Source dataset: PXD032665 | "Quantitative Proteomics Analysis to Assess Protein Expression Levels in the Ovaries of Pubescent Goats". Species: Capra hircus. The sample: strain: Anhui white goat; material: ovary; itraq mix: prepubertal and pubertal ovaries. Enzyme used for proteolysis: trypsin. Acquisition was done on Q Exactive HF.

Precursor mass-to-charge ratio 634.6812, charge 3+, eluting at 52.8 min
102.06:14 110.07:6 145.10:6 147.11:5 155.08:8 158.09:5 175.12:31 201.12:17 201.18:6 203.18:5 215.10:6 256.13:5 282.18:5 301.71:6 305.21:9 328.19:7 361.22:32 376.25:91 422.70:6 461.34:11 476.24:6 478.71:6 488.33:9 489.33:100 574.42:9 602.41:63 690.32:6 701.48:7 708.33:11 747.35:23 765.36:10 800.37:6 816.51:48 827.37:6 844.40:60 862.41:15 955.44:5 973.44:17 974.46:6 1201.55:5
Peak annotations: nothing assigned
Match: unidentified
Precursor neutral mass: 1901.022 Da